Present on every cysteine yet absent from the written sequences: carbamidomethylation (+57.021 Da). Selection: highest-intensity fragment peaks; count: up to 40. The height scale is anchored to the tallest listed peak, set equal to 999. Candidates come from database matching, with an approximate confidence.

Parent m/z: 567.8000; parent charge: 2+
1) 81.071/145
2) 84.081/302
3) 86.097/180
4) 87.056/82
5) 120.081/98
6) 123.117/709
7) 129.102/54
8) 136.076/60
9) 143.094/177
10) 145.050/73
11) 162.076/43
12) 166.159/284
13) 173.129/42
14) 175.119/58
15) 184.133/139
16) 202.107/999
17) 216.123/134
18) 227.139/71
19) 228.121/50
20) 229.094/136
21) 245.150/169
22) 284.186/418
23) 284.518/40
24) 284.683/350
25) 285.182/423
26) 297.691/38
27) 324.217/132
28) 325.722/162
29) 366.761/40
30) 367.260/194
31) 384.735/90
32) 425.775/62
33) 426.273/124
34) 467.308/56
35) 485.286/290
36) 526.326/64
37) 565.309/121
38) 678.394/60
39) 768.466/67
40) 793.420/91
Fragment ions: 175.119 (y1), 565.309 (y5), 678.394 (y6), 793.420 (y7), 229.094 (b3), 87.056 (a2), 86.097 (imm. L/I), 120.081 (imm. F)
Match: GGNLDIGFSVR (90%)
Modifications: none
Molecular formula: C49H79N15O16
Monoisotopic mass: 1133.5829 Da
Error: +2.2 ppm
Bonds covered: 5 of 10
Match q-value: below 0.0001
Species: Ectocarpus siliculosus
Residues the ladder does not order: G1-N3, G7-V10

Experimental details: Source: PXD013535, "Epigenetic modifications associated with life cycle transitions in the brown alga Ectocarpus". The sample comes from Ectocarpus siliculosus. The sample: strain: Ec32; material: histones from isolated nuclei; extract: acid-extracted histones, SDS-PAGE gel band, protease digest. Peptides were produced with trypsin as the protease. How were the spectra acquired? On Q Exactive HF-X, using HCD.